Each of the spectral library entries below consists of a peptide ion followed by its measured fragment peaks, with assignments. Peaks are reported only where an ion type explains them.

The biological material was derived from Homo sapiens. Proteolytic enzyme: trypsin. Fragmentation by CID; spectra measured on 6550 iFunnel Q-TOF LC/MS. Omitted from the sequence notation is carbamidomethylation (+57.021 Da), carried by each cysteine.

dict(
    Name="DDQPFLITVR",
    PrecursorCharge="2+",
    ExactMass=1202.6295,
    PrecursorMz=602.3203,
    peaks=[(72.080, 0.701, "immonium V"), (84.045, 0.078, "immonium Q-NH3"), (86.095, 1.000, "immonium L/I"), (101.070, 0.601, "immonium Q"), (112.085, 0.083, "immonium R-NH3"), (120.080, 0.231, "immonium F"), (175.118, 0.117, "y1"), (203.064, 0.110, "a2"), (231.062, 0.204, "b2"), (274.185, 0.084, "y2"), (359.116, 0.109, "b3"), (375.233, 0.239, "y3"), (423.263, 0.111, "y7^2"), (845.518, 0.356, "y7")]
)
Match confidence: 98%